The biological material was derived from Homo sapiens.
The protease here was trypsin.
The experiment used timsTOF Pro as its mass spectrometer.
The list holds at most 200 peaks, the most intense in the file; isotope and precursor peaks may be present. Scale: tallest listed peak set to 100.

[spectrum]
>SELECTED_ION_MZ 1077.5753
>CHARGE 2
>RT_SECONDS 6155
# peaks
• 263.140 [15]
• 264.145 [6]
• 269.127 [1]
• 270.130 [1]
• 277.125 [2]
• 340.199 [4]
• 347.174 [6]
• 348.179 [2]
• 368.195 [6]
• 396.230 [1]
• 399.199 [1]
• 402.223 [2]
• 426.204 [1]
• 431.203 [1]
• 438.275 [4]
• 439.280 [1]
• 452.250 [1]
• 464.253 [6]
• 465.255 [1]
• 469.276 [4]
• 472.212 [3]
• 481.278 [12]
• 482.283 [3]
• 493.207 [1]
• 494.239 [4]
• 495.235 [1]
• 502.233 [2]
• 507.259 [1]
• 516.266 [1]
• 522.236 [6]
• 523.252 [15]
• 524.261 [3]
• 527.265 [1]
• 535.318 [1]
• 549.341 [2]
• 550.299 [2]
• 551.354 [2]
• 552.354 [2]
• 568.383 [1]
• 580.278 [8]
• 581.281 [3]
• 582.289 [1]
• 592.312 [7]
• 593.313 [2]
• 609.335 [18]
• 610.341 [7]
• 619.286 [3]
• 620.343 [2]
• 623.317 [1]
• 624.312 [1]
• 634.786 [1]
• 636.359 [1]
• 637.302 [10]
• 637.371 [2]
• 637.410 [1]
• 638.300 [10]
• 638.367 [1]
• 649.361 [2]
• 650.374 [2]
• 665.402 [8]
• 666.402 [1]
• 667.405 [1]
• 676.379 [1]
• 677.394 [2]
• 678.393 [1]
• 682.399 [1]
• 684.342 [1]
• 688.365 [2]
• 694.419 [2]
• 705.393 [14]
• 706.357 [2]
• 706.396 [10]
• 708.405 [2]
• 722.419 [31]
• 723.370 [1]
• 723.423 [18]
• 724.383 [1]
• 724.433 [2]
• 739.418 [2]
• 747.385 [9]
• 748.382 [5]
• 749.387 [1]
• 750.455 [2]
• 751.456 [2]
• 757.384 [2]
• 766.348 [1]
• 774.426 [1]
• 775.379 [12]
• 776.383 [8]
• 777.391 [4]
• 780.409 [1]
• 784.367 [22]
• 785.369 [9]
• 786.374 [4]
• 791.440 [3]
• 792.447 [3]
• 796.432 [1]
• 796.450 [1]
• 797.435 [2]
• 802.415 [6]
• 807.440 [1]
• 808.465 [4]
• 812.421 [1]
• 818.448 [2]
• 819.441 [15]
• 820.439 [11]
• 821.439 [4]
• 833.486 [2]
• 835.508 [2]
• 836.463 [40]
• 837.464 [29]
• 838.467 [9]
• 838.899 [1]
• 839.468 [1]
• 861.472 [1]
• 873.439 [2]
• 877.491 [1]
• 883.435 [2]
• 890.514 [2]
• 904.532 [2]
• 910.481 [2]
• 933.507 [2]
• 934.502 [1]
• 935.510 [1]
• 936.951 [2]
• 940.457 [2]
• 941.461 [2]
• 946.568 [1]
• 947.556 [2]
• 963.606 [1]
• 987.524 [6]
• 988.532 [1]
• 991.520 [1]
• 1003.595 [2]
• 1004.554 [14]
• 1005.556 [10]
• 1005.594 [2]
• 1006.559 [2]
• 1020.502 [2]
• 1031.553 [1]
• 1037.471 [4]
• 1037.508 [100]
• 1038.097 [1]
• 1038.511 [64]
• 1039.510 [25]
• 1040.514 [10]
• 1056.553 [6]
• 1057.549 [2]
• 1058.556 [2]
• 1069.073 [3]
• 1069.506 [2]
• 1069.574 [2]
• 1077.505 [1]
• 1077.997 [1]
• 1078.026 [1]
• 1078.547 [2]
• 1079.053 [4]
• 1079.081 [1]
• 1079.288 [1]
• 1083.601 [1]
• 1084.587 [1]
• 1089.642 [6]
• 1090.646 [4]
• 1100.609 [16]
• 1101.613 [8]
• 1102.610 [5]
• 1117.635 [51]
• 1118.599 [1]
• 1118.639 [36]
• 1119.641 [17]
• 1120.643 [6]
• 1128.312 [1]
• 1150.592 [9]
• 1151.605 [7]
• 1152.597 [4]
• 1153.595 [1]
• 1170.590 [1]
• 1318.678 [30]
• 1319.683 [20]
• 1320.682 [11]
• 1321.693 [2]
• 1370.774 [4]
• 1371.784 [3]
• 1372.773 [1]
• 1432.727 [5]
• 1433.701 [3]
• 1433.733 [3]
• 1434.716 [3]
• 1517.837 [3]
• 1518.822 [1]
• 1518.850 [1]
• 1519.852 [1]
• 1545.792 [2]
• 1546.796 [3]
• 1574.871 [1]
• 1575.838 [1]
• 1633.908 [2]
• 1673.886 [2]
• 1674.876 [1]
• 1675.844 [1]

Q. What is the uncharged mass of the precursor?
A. It comes to 2153.136 Da, via (m/z − 1.00728) × 2.

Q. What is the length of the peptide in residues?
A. 21 residues.

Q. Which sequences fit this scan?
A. GNPVLQLNPALPGVFGGPYPF (very strong)

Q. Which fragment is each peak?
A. y2 263.140, y2 isotope 264.145, b3 269.127, a4 340.199, b4 368.195, y3 426.204, b5-NH3 464.253, b5-NH3 isotope 465.255, internal-LQLN 469.276, b5 481.278, b5 isotope 482.283, y4 523.252, internal-PVLQL 551.354, y5 580.278, y5 isotope 581.281, y5 2nd isotope 582.289, b6-NH3 592.312, b6-NH3 isotope 593.313, b6 609.335, b6 isotope 610.341, y6 637.302, internal-PVLQLN 665.402, internal-PVLQLN isotope 666.402, internal-PVLQLN 2nd isotope 667.405, a7 694.419, b7-NH3 705.393, b7-NH3 isotope 706.396, b7 722.419, b7 isotope 723.423, b7 2nd isotope 724.433, y7 784.367, y7 isotope 785.369, y7 2nd isotope 786.374, a8 808.465, b8-H2O 818.448, b8-NH3 819.441, b8-NH3 isotope 820.439, b8-NH3 2nd isotope 821.439, b8 836.463, b8 isotope 837.464, b8 2nd isotope 838.467, b8 3rd isotope 839.468, y8 883.435, b9 933.507, y9 940.457, b10-NH3 987.524, b10-NH3 isotope 988.532, b10 1004.554, b10 isotope 1005.556, b10 2nd isotope 1006.559, y10 1037.508, y10 isotope 1038.511, y10 2nd isotope 1039.510, y10 3rd isotope 1040.514, precursor-NH3++ 1069.073, precursor-NH3++ isotope 1069.574, a11 1089.642, a11 isotope 1090.646, b11-NH3 1100.609, b11-NH3 isotope 1101.613, b11-NH3 2nd isotope 1102.610, b11 1117.635, b11 isotope 1118.639, b11 2nd isotope 1119.641, b11 3rd isotope 1120.643, y11 1150.592, y11 isotope 1151.605, y13 1318.678, y13 isotope 1319.683, y13 2nd isotope 1320.682, y13 3rd isotope 1321.693, b14 1370.774, b14 isotope 1371.784, y14 1432.727, y14 isotope 1433.733, b15 1517.837, b15 isotope 1518.850, b15 2nd isotope 1519.852, y15 1545.792, y15 isotope 1546.796, b16 1574.871, y16 1673.886, y16 isotope 1674.876

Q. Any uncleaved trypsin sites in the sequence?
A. No missed cleavages.